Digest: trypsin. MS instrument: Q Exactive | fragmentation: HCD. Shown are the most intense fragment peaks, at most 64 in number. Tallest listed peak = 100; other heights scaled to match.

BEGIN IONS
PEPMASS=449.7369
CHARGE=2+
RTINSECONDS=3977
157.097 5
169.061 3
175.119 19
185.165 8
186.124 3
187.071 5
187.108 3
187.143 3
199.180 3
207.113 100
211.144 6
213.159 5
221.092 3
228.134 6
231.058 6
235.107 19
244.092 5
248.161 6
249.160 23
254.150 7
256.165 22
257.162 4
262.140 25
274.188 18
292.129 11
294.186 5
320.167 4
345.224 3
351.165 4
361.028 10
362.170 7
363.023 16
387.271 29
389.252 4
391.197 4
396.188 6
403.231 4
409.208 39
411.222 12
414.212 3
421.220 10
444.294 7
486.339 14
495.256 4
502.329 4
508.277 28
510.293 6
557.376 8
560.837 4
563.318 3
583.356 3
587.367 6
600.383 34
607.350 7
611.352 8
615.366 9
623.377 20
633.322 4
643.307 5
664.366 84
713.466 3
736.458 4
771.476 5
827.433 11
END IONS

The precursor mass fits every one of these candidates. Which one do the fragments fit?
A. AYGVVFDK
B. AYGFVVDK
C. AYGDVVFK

A - AYGVVFDK.

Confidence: high, 99%
Annotated peaks: 157.097 [internal GV], 207.113 [a2], 221.092 [internal YG], 235.107 [b2], 256.165 [internal GVV], 262.140 [y2], 292.129 [b3], 362.170 [internal VFD], 391.197 [b4], 403.231 [internal GVVF], 409.208 [y3], 508.277 [y4], 607.350 [y5], 664.366 [y6], 827.433 [y7]